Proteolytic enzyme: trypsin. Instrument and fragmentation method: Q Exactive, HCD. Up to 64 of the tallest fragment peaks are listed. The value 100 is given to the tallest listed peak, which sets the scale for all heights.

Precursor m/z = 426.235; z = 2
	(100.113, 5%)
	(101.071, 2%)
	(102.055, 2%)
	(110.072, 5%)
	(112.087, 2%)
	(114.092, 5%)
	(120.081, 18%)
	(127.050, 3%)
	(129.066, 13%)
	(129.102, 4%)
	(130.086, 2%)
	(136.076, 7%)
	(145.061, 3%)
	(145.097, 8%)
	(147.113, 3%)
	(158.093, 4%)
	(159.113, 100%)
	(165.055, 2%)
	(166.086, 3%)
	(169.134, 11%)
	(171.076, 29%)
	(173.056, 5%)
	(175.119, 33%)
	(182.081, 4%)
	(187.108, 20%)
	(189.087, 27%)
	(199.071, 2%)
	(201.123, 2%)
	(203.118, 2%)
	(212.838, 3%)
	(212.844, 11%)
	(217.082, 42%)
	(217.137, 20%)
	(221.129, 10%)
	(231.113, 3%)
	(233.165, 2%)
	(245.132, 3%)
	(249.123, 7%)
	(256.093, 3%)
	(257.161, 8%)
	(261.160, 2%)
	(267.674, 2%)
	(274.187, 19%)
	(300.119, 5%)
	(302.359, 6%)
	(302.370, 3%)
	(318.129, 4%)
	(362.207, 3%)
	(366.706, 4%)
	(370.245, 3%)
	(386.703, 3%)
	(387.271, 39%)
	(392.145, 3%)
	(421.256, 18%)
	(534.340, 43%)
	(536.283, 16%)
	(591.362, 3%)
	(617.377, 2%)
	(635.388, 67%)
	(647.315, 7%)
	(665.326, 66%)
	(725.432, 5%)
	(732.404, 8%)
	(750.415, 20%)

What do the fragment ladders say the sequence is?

Precursor at m/z 426.235 and 2+, hence neutral mass 850.455 Da.

The y-ion series, read from the C-terminus, with a start of 19.018 (water plus a proton):
y1 175.119: +156.101 = R
y2 274.187: +99.068 = V
y3 387.271: +113.084 = L/I
y4 534.340: +147.069 = F
y5 635.388: +101.048 = T
y6 750.415: +115.027 = D
Remainder from the last y ion to MH+: 101.05 = T

For the b series, read from the N-terminus and start from a proton (1.007):
b2 217.082: +216.075 = perhaps D + T, or E + S (order unknown)
b3 318.129: +101.047 = T

Answer: the peptide is TDTFIVR, with calculated mass 850.455 Da. Caveat: nothing in these steps tells L from I.

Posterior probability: 99%
Ion assignments:
- 112.09: Imm-R-NH3
- 120.08: Imm-F
- 158.09: y1-NH3
- 175.12: y1
- 189.09: a2
- 199.07: b2-H2O
- 217.08: b2
- 221.13: internal TF-CO
- 231.11: internal TF-H2O
- 233.17: internal FI-CO
- 249.12: internal TF
- 257.16: y2-NH3
- 261.16: internal FI
- 267.67: y4(2+)
- 274.19: y2
- 300.12: b3-H2O
- 318.13: b3
- 362.21: internal TFI
- 366.71: y6-H2O(2+)
- 370.25: y3-NH3
- 387.27: y3
- 534.34: y4
- 617.38: y5-H2O
- 635.39: y5
- 732.40: y6-H2O
- 750.42: y6